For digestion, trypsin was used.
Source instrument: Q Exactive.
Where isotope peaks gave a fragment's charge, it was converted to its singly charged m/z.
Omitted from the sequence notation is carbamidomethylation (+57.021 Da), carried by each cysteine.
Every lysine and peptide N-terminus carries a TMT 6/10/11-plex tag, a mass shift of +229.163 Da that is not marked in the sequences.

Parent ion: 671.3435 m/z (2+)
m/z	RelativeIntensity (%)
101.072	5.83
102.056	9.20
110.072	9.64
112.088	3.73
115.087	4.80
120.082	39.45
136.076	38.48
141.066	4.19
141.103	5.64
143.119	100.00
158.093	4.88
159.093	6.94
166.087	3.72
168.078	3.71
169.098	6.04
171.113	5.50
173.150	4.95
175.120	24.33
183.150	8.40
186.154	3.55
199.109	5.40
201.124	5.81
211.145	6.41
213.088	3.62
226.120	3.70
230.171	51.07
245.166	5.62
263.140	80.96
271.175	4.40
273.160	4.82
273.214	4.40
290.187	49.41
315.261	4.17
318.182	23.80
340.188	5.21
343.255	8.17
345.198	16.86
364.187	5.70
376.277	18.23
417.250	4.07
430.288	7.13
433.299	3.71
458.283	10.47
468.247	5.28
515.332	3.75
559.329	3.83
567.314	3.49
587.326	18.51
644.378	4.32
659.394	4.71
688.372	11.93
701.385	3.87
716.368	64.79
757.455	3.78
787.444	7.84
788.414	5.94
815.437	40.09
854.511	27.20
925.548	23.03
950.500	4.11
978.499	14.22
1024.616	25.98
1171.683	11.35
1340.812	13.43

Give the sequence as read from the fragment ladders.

A neutral mass of 1340.672 Da follows from the precursor at m/z 671.3435 with charge 2+.

y series, C-terminal residue first, counted from water plus a proton (19.018):
y1 166.087: +147.069 = F
y2 263.140: +97.053 = P
y3 364.187: +101.047 = T
Gap between the last y ion and the whole peptide (MH+): 977.49 = unidentified residues

From the N-terminus, the b series, with one proton (1.007) as its origin:
b1 345.198: +344.191 = D with the terminal +229.16
b2 458.283: +113.085 = L/I
b3 587.326: +129.043 = E
b4 716.368: +129.042 = E
b5 815.437: +99.069 = V
b6 978.499: +163.062 = Y
From the final b ion to the full peptide (MH+, water subtracted): 345.17 = unidentified residues

The matching sequence is DIEEVYTPF, which has a calculated mass of 1340.670 Da. Note that the steps do not separate L from I.

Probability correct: 99%
Interpreted peaks: y2 = 263.140; b4 = 716.368; intact tag = 230.171; b5 = 815.437; F immonium = 120.082; Y immonium = 136.076; b3 = 587.326; b1 = 345.198; b6 = 978.499; a4 = 688.372; b2 = 458.283; E immonium = 102.056; a5 = 787.444; a2 = 430.288; y3 = 364.187; a6 = 950.500; a3 = 559.329; y1 = 166.087